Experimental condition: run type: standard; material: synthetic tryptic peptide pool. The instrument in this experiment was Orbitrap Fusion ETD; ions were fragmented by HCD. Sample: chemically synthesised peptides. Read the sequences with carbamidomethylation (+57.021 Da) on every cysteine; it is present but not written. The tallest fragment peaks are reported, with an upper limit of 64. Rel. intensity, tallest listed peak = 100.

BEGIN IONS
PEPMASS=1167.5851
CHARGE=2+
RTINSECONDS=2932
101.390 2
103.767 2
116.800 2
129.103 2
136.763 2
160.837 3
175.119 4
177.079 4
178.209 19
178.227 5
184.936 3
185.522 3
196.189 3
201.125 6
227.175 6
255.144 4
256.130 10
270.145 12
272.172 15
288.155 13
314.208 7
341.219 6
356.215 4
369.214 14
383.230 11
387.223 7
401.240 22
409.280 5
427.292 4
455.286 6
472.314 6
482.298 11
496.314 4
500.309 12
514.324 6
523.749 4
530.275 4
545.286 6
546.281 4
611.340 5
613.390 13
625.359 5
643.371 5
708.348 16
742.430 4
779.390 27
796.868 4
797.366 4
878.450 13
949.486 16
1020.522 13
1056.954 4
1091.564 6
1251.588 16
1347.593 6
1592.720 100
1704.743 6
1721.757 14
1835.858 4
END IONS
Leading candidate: VSSLLLEPEDCAAAVAYCLPR
Conf.: 90%
Lower-ranked matches: -
Elemental formula: C101H164N26O33S2 | Monoisotopic mass: 2333.1396 Da | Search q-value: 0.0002 | Precursor neutral mass: 2333.156 Da | Cleavage: one end was not made by the enzyme | Order taken from the database: V1-L4, P8-D10, C18-L19
Matched peaks:
- 175.119: y1
- 272.172: y2
- 545.286: y4
- 708.348: y5
- 779.390: y6
- 878.450: y7
- 949.486: y8
- 1020.522: y9
- 1091.564: y10
- 546.281: y10^2
- 1251.588: y11
- 1592.720: y14
- 796.868: y14^2
- 1721.757: y15
- 387.223: b4
- 500.309: b5
- 613.390: b6
- 742.430: b7
- 255.144: y2-17
- 1704.743: y15-17
- 256.130: b3-18
- 369.214: b4-18
- 482.298: b5-18
- 472.314: a5
- 201.125: int SL
- 227.175: int LL
- 270.145: int SSL-18
- 288.155: int SSL
- 314.208: int SLL
- 356.215: int LLE
- 401.240: int SSLL
- 427.292: int SLLL
- 797.366: y14^2 M+1